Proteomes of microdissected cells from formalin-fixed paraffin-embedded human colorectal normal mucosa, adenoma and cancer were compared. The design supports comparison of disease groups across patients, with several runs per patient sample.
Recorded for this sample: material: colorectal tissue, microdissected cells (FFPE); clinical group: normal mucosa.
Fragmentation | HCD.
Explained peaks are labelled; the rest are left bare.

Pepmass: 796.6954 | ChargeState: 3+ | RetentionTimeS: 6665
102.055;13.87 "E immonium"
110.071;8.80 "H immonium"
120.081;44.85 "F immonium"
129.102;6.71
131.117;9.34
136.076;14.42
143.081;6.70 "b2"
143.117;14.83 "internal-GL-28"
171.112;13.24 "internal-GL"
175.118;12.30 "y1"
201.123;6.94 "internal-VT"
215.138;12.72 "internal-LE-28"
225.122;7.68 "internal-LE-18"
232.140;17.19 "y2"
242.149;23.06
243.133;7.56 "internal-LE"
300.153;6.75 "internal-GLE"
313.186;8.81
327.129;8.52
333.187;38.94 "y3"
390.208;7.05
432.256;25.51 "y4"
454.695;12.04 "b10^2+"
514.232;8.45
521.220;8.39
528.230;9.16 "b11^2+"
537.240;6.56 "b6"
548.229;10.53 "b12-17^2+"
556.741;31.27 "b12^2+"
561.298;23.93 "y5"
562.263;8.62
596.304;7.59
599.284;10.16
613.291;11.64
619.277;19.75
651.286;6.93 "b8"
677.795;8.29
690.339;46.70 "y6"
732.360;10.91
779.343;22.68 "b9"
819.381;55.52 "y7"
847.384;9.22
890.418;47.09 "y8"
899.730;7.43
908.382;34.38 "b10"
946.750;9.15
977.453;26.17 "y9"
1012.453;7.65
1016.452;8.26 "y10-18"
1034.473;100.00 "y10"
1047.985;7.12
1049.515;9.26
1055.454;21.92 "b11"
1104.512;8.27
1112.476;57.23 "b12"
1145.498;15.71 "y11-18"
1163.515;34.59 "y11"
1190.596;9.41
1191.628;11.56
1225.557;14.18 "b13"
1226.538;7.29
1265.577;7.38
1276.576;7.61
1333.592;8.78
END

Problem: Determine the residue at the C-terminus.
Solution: R, arginine.

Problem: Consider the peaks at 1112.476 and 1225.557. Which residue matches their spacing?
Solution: The difference is 113.081, which corresponds to leucine or isoleucine (L/I), residue mass 113.084.

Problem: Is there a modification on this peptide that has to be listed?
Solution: Modifications to report: none.

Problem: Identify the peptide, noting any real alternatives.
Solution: {"AAGEHAGGQEFGLEGSAEEEVTGR": 0.99}

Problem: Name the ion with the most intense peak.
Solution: m/z 1034.473 corresponds to y10, i.e. the last 10 residues (GSAEEEVTGR), charge 1+.

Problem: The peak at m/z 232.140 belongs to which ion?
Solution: It is y2 at m/z 232.140: the last 2 residues (GR), charge 1+.

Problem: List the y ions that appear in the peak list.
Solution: y1, y2, y3, y4, y5, y6, y7, y8, y9, y10 and y11.